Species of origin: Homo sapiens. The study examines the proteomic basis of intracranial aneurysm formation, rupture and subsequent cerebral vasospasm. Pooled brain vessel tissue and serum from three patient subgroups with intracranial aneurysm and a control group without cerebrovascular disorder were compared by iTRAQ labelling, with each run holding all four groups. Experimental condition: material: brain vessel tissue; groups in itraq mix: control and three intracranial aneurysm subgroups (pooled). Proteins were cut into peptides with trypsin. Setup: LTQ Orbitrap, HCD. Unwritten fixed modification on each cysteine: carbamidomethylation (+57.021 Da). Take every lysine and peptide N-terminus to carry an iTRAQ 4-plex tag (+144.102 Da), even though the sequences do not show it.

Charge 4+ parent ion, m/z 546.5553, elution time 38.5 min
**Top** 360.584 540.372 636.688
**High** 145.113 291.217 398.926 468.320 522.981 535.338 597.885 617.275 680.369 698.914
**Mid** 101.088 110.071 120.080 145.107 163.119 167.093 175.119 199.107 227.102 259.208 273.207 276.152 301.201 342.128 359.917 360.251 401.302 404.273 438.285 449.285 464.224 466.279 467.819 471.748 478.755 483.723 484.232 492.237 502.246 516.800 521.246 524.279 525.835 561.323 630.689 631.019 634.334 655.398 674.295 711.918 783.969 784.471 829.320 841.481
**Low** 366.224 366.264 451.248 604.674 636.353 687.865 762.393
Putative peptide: MPEDGLSDDKKPFK (prob. 90%)
PTMs: only the fixed ones
Formula: C86[13C]12H159N21[15N]4O28S
Calculated mass: 2182.1791 Da
Share of listed intensity explained: 67%
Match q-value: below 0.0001
Taxon: Homo sapiens
Order not fixed by the main ion series: P2-E3
Fragment matches: 120.080 [imm. F], 199.107 [internal PE-CO], 227.102 [internal PE], 273.207 [y1-H2O], 276.152 [b1], 291.217 [y1], 342.128 [internal PED], 360.584 [y5+++], 398.926 [y6+++], 404.273 [y4++], 438.285 [y2], 466.279 [y8+++], 484.232 [b3-H2O], 502.246 [b3], 522.981 [y10+++], 535.338 [y3], 540.372 [y5++], 561.323 [y11+++], 597.885 [y6++], 617.275 [b4], 636.688 [y13+++], 655.398 [y7++], 674.295 [b5], 698.914 [y8++], 783.969 [y10++], 784.471 [y10++ iso1], 841.481 [y11++]